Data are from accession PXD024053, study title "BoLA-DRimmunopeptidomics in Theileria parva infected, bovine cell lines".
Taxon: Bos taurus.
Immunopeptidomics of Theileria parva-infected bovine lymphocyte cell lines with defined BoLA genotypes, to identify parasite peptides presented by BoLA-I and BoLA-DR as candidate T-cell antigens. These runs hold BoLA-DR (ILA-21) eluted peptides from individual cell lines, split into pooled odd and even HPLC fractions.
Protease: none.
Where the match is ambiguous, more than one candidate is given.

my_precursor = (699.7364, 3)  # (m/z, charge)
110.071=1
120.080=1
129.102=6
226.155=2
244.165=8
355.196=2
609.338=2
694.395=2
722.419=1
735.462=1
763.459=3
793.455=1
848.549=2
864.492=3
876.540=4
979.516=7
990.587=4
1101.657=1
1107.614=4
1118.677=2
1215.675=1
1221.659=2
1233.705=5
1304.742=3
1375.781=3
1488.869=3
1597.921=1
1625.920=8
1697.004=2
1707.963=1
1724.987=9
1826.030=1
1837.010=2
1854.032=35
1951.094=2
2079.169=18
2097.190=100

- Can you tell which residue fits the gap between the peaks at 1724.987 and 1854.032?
  It works out to 129.045, which fits glutamate (E) (residue mass 129.043).

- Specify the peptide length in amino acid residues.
  18 amino acid residues.

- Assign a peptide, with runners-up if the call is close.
  KRALFFLNKDAALHVEPK (99%)

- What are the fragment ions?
  m/z 244.17: y2
m/z 609.34: y5
m/z 722.42: y6
m/z 793.46: y7
m/z 864.49: y8
m/z 979.52: y9
m/z 1107.61: y10
m/z 1221.66: y11
m/z 763.46: b6
m/z 876.54: b7
m/z 990.59: b8
m/z 1118.68: b9
m/z 1233.71: b10
m/z 1304.74: b11
m/z 1375.78: b12
m/z 1488.87: b13
m/z 1625.92: b14
m/z 1724.99: b15
m/z 1854.03: b16
m/z 1951.09: b17
m/z 129.10: y1-H2O
m/z 226.16: y2-H2O
m/z 355.20: y3-H2O
m/z 1101.66: b9-NH3
m/z 1707.96: b15-NH3
m/z 1837.01: b16-NH3
m/z 735.46: a6
m/z 848.55: a7
m/z 1597.92: a14
m/z 1697.00: a15
m/z 1826.03: a16
m/z 2097.19: parent
m/z 110.07: H immonium
m/z 120.08: F immonium

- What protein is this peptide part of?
  Vascular endothelial growth factor receptor 1 (FLT1, A0AAA9SN20), residues 1055 to 1072.